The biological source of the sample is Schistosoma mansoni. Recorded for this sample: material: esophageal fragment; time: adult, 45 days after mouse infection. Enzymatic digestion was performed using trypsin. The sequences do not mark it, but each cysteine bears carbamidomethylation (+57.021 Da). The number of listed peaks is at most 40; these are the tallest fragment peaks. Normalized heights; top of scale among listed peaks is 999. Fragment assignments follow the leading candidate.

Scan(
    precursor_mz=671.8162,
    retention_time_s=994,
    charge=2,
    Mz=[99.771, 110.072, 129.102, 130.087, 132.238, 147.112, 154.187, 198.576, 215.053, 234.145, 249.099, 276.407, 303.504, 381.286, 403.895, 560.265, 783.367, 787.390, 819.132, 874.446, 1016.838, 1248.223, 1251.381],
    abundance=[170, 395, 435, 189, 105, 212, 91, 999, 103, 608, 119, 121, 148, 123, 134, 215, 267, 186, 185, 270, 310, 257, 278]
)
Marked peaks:
147.112: y_1
234.145: y_2
560.265: y_5
787.390: y_7
783.367: b_7
129.102: y_1-H2O
130.087: y_1-NH3
110.072: Imm-H
Possible identities: {"STTEHNLPNDSK": "90%"}
Theoretical neutral mass: 1341.6161 Da; Matched intensity: 42%; Backbone bonds with an ion: 4 of 11; Stretches of unproven order: S1-H5, N6-L7, P8-D10